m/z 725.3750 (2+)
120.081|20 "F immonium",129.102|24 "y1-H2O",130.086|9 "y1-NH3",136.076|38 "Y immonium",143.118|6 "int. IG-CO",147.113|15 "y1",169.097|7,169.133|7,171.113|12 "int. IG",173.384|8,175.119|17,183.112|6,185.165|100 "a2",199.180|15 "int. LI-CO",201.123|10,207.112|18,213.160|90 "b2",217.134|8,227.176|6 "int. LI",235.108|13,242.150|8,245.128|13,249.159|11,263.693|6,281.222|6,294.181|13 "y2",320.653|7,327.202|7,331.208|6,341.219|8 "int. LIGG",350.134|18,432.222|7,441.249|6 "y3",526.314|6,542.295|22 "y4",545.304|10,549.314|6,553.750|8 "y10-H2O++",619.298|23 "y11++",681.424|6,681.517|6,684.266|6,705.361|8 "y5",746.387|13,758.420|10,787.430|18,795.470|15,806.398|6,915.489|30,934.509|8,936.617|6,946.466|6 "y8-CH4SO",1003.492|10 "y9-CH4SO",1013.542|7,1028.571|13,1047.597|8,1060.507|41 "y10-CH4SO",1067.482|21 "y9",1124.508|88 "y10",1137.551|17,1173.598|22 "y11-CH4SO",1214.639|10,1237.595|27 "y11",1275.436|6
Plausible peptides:
#1 VLIGGGM[Oxidation]TYTFFK (prob. 99%)
Modifications: oxidation on M7
Molecular formula: C69H104N14O18S
Precursor error: -1.3 ppm
Share of listed intensity explained: 62%
Bond coverage: 8 of 12
Measured neutral mass: 1448.735 Da

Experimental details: The sample: organism: human gut microbiota; material: fecal microbes (stool). The digestion used trypsin. Acquisition: HCD on Orbitrap Fusion.